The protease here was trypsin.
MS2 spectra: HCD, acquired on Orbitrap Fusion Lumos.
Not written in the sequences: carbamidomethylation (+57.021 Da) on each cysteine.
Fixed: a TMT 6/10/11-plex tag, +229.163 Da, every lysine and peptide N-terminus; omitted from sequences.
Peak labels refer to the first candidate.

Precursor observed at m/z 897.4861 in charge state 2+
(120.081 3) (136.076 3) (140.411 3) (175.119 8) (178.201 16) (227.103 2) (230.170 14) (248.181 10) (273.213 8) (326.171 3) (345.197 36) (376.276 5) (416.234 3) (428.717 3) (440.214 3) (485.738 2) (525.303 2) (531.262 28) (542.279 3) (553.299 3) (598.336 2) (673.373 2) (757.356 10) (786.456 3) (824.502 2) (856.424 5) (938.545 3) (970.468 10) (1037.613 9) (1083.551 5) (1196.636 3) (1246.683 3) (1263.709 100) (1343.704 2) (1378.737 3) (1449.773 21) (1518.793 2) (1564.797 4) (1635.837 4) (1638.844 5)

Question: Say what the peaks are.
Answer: y1 175.119; y4 598.336; y6 824.502; y7 938.545; y8 1037.613; y10 1263.709; y11 1378.737; y12 1449.773; b1 345.197; b2 416.234; b3 531.262; b5 757.356; b6 856.424; b7 970.468; b8 1083.551; b9 1196.636; b10 1343.704; y10-NH3 1246.683; int. PE 227.103; int. PEV 326.171; int. PEVN 440.214; int. PEVNL 553.299; Imm-F 120.081; Imm-Y 136.076; intact tag 230.170

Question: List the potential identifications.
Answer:
#1 N[+0.9840]ADPEVNLLFYLR 99%

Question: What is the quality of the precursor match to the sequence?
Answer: A theoretical m/z of 897.4854 puts the error at +0.8 ppm.

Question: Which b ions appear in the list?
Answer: b1, b2, b3, b5, b6, b7, b8, b9 and b10.